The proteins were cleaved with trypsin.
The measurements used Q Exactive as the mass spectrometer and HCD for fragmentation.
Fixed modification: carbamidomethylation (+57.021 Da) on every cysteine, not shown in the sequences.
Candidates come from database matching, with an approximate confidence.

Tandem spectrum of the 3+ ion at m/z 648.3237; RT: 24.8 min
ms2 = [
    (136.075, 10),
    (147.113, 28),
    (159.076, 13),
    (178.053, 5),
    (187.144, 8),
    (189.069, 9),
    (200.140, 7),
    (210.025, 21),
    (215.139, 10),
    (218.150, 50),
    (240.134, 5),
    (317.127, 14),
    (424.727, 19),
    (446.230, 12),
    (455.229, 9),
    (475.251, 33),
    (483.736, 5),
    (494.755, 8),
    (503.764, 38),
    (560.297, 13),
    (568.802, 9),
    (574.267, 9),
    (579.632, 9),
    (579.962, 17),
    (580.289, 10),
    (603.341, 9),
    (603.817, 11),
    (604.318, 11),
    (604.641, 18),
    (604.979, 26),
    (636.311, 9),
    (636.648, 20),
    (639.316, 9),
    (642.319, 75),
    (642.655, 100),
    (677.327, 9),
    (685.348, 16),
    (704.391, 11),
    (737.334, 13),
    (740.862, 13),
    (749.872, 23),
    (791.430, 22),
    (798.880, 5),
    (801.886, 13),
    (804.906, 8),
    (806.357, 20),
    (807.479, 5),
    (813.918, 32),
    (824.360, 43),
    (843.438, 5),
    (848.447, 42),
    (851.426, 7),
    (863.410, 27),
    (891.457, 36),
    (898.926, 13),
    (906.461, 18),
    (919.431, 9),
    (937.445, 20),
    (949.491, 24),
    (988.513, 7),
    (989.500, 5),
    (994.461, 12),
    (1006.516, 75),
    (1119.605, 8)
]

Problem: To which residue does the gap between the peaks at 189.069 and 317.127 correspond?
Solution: The separation is 128.058, consistent with glutamine (Q) at residue mass 128.059.

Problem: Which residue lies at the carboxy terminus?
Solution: The residue is lysine (K).

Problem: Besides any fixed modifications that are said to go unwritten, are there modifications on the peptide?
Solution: No.

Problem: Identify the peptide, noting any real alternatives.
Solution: MGQKEYSIGTGSTKQEAK [99%]

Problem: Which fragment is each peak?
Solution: y1 +K (147.113) | y2 +A (218.150) | y4 +QE (475.251) | y5 +K (603.341) | y6 +T (704.391) | y7 +S (791.430) | y8 +G (848.447) | y8++ (424.727) | y9 +T (949.491) | y10 +G (1006.516) | y10++ (503.764) | y11 +I (1119.605) | y11++ (560.297) | y12++ +S (603.817) | y13++ +Y (685.348) | y14++ +E (749.872) | y15++ +K (813.918) | y17++ +GQ (906.461) | y17+++ (604.641) | b2 +MG (189.069) | b3 +Q (317.127) | b5 +KE (574.267) | b6 +Y (737.334) | b7 +S (824.360) | b8 +I (937.445) | b9 +G (994.461) | b15++ (798.880) | b16++ +E (863.410) | b17++ +A (898.926) | y2-H2O (200.140) | y10-H2O (988.513) | y10-NH3 (989.500) | y10-H2O++ (494.755) | y14-H2O++ (740.862) | y15-H2O++ (804.906) | b7-H2O (806.357) | b8-H2O (919.431) | prec-H2O+++ (642.319) | prec-NH3+++ (642.655) | internal GT (159.076) | Y immonium (136.075) | y12++ isotope (604.318) | y17+++ isotope (604.979)